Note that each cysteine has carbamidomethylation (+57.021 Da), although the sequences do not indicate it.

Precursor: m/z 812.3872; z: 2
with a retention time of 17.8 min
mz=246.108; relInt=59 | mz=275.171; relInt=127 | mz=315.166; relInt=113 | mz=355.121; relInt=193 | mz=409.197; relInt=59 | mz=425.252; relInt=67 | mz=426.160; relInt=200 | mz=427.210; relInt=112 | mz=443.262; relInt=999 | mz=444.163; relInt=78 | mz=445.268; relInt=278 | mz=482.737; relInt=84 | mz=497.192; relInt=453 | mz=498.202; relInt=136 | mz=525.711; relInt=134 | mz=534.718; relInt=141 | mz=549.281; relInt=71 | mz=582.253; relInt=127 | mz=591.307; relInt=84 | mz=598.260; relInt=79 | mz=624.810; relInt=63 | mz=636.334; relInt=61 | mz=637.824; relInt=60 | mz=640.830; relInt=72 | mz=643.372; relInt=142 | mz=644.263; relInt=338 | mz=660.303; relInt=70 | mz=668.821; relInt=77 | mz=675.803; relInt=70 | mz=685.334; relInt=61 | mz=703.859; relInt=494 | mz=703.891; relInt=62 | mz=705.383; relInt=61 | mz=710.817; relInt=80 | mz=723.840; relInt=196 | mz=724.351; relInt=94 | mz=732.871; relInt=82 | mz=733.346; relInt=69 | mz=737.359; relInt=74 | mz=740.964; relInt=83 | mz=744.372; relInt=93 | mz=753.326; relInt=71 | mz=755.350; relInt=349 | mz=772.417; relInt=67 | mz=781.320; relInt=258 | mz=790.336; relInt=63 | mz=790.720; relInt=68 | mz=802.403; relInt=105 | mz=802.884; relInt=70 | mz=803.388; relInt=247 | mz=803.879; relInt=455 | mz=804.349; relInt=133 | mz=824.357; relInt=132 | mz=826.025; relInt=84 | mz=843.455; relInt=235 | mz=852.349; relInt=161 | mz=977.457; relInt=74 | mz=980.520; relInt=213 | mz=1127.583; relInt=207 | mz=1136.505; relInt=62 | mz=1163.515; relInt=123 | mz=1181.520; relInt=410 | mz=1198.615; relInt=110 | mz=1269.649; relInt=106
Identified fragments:
y3+: 275.17
b3+: 355.12
b4+: 426.16
internal-HAAF: 427.21
y5+: 443.26
b5+: 497.19
b10-H2O++: 525.71
b10++: 534.72
b11-H2O++: 582.25
y12-NH3++: 591.31
y7+: 643.37
b6+: 644.26
y14++: 703.86
b14++: 710.82
a7+: 753.33
y8+: 772.42
b7+: 781.32
p-H2O++: 803.39
p-NH3++: 803.88
a8+: 824.36
y9+: 843.46
b8+: 852.35
y10+: 980.52
y11+: 1127.58
b11-H2O+: 1163.52
b11+: 1181.52
y12+: 1198.62
y13+: 1269.65
Leading candidate: CGHAAFHAESIPAAGK
Confidence in the match: 99%
Competing matches: nothing close
Elemental formula: C70H106N22O21S
Theoretical neutral mass: 1622.7624 Da
Explained intensity: 66%
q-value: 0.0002
Order not shown by the fragments: C1-G2, P12-A13, G15-K16

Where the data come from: Source species: Adineta vaga. Conditions of this sample: material: whole animal soluble protein extract. The digestion used trypsin. Acquisition instrument: timsTOF Pro.